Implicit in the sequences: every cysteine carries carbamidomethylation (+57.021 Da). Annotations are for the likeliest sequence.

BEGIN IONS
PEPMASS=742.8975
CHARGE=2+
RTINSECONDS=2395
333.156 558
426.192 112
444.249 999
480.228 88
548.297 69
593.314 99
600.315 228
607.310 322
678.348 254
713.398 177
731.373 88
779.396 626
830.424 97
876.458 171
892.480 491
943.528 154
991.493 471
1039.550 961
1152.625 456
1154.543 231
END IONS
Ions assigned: y4 = 444.249; y9 = 1039.550; y7 = 779.396; b3 = 333.156; y8 = 892.480; y10 = 1152.625; y5 = 607.310; y6 = 678.348; b5 = 593.314
Match: GFQIFITAYPEAK (confidence 0.99)
Mods: none
Molecular formula: C72H105N15O19
Bonds covered: 7 of 12
Precursor neutral mass: 1483.780 Da

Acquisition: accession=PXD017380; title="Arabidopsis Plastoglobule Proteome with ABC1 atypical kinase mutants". The sample derives from Arabidopsis thaliana. Sample details: strain: Col-0; time: 2.5 weeks growth; medium: soil, 16 hour photoperiod. Protein cleavage by trypsin. Tandem mass spectra were obtained on Q Exactive.